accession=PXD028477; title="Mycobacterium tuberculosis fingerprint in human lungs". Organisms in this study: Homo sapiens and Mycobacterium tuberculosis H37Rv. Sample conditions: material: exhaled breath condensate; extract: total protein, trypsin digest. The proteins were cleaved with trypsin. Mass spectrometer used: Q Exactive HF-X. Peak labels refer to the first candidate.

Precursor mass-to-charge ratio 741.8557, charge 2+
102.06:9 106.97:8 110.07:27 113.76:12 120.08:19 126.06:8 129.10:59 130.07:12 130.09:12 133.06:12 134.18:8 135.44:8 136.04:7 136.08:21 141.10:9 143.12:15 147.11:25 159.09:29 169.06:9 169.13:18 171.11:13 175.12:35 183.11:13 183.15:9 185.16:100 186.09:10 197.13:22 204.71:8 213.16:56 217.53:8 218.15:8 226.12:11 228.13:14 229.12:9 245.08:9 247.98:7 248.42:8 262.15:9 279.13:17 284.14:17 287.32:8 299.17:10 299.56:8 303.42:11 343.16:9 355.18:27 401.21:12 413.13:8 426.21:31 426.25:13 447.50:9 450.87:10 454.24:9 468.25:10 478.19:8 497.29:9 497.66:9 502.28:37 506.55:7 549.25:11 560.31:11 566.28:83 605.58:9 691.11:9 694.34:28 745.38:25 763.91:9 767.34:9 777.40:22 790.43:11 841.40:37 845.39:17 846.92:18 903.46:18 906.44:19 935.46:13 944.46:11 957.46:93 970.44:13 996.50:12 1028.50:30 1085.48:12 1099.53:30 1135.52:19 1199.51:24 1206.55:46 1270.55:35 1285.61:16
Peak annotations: 102.06: immonium E | 120.08: immonium F | 175.12: y1 | 185.16: a2 | 213.16: b2 | 502.28: y4-CH4SO | 549.25: y4-NH3 | 566.28: y4 | 694.34: y5 | 777.40: y6-CH4SO | 841.40: y6 | 906.44: y7-CH4SO | 970.44: y7 | 1085.48: y8 | 1135.52: y9-CH4SO | 1199.51: y9 | 1206.55: y10-CH4SO | 1270.55: y10
Best hit: LVANDEFQPM[Oxidation]FR
Est. probability: 99%
Other possibilities: none in contention
Formula: C66H99N17O20S | Theoretical neutral mass: 1481.6973 Da | Matched intensity: 37% | Source protein: Probable diacyglycerol O-acyltransferase tgs2 (tgs2, P9WKC7) | Order not shown by the fragments: L1-V2, P9-F11